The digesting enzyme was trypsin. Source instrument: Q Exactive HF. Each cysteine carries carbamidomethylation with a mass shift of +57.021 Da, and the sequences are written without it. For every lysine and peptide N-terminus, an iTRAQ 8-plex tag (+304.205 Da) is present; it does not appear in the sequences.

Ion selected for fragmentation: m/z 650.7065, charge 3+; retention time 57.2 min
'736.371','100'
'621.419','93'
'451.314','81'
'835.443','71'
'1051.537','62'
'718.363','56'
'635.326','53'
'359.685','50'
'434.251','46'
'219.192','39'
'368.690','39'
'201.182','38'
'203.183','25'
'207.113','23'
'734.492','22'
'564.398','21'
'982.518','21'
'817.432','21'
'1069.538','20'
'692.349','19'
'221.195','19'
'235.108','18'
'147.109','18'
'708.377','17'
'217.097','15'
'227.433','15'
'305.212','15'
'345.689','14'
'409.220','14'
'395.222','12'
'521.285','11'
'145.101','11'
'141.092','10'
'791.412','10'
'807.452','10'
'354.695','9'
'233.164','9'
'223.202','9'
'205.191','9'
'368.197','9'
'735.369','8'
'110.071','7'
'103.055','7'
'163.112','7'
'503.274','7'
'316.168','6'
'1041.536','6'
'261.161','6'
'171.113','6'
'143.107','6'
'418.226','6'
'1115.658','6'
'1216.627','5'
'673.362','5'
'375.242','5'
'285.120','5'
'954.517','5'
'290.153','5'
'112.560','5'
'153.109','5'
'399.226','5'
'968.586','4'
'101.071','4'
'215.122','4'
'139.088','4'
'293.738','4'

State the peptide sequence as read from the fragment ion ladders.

The 3+ precursor at m/z 650.7065 corresponds to a neutral mass of 1949.098 Da.

The y ions, taken from the C-terminus, build up from water plus a proton (19.018):
y1 451.314: +432.296 = K(+304.21)
y2 564.398: +113.084 = L/I
y3 621.419: +57.021 = G
y4 734.492: +113.073 = L/I
y 1115.658: +381.166 = an unread stretch
Step from the last y ion to MH+: 834.45 = an unread stretch

From the N-terminus, the b series, with one proton (1.007) as its origin:
b1 434.251: +433.244 = E with the terminal +304.21
b2 521.285: +87.034 = S
b3 635.326: +114.041 = N
b4 736.371: +101.045 = T
b5 835.443: +99.072 = V
b6 982.518: +147.075 = F
b7 1069.538: +87.020 = S

Joining the ladders at b 1069.538 and y 734.492: 147.08 = F

The match is ESNTVFSFLGLK (calculated mass 1949.108 Da). The steps do not tell L from I, so the letters chosen there are not shown by the ladders.

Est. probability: 0.99
Annotation: int LG = 171.113, int FS-CO = 207.113, int FS-H2O = 217.097, int FS = 235.108, tag ion = 305.212, b1 = 434.251, y1 = 451.314, b2-H2O = 503.274, b2 = 521.285, y2 = 564.398, y3 = 621.419, b3 = 635.326, a4 = 708.377, b4-H2O = 718.363, y4 = 734.492, b4 = 736.371, b5-H2O = 817.432, b5 = 835.443, a6 = 954.517, b6 = 982.518, b7-H2O = 1051.537, b7 = 1069.538, y7 = 1115.658